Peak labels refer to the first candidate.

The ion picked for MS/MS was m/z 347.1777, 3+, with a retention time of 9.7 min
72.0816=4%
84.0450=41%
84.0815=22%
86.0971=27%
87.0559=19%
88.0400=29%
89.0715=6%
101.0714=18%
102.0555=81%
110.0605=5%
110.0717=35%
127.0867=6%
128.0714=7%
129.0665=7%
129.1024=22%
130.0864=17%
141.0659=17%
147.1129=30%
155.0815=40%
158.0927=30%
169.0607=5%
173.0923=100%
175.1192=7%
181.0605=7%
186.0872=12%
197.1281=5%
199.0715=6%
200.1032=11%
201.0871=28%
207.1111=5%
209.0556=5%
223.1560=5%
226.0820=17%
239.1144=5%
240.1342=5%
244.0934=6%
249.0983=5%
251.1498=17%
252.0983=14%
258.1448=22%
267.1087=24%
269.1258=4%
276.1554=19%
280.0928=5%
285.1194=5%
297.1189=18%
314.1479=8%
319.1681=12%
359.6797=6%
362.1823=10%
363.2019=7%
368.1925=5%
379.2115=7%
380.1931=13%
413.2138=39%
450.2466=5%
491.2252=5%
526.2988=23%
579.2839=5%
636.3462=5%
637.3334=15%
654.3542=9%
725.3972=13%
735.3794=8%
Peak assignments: [(84.0450, "immonium E-H2O"), (84.0815, "immonium K-NH3"), (86.0971, "immonium L/I"), (87.0559, "immonium N"), (101.0714, "immonium Q"), (102.0555, "immonium E"), (110.0717, "immonium H"), (129.1024, "y1-H2O"), (130.0864, "y1-NH3"), (147.1129, "y1"), (158.0927, "int. NA-CO"), (173.0923, "a2"), (186.0872, "int. NA"), (200.1032, "int. AQ"), (201.0871, "b2"), (207.1111, "y3++"), (223.1560, "int. LH-CO"), (226.0820, "int. EN-H2O"), (239.1144, "int. HE-CO"), (244.0934, "int. EN"), (249.0983, "int. HE-H2O"), (251.1498, "int. LH"), (258.1448, "y2-H2O"), (267.1087, "int. HE"), (276.1554, "y2"), (297.1189, "b3-H2O"), (314.1479, "int. NAQ"), (319.1681, "y5-NH3++"), (362.1823, "int. LHE-H2O"), (363.2019, "y6++"), (379.2115, "int. QLH"), (380.1931, "int. LHE"), (413.2138, "y3"), (450.2466, "int. AQLH"), (526.2988, "y4"), (636.3462, "y5-H2O"), (637.3334, "y5-NH3"), (654.3542, "y5"), (725.3972, "y6")]
Match: AENAQLHEK (99%)
Modifications: none
Molecular formula: C43H70N14O16
Calculated mass: 1038.5094 Da
Backbone bonds with an ion: 7 of 8
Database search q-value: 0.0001
From protein: Ribosome-binding protein 1 (tcc-1, Q9GRZ9)
Position in protein: 523-531
Protein's organism: Caenorhabditis elegans
Measured neutral mass: 1038.511 Da

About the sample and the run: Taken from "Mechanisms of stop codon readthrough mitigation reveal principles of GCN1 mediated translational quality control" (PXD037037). The study's record names Caenorhabditis elegans and Homo sapiens. Digestion: trypsin. Fragmentation: HCD; instrument: Q Exactive HF.